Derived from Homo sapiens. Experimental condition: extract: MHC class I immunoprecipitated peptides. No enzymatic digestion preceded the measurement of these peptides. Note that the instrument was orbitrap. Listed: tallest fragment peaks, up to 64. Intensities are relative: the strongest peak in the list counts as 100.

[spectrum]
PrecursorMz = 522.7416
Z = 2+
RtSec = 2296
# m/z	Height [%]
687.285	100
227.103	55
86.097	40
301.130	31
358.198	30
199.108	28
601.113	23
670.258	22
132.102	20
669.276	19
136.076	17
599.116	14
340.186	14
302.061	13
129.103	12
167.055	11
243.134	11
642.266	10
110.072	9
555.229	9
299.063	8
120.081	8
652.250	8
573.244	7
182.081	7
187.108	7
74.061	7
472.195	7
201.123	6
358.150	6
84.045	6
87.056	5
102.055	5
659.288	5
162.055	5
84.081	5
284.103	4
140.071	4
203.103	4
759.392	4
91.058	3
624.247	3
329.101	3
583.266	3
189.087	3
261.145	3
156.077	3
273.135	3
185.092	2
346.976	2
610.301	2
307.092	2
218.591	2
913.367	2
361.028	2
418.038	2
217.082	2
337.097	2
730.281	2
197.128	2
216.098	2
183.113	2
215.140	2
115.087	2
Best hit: YHGNTNPEL
Confidence: 0.99
Also possible: none found
Mods: none; Elemental formula: C45H65N13O16; Calculated monoisotopic mass: 1043.4672 Da; Explained intensity: 69%; Bonds covered: 7 of 8; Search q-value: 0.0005; Protein match: Nuclear pore complex protein Nup205 (NUP205, Q92621); Residues: 904-912; Neutral mass: 1043.469 Da
Ions assigned: 74.061 (immonium T), 84.045 (immonium E-H2O), 86.097 (immonium L/I), 87.056 (immonium N), 102.055 (immonium E), 110.072 (immonium H), 132.102 (y1), 136.076 (immonium Y), 199.108 (PE-CO internal), 216.098 (NT internal), 227.103 (PE internal), 243.134 (y2-H2O), 261.145 (y2), 273.135 (a2), 301.130 (b2), 340.186 (y3-H2O), 358.150 (b3), 358.198 (y3), 472.195 (b4), 555.229 (b5-H2O), 573.244 (b5), 659.288 (a6), 669.276 (b6-H2O), 670.258 (b6-NH3), 687.285 (b6)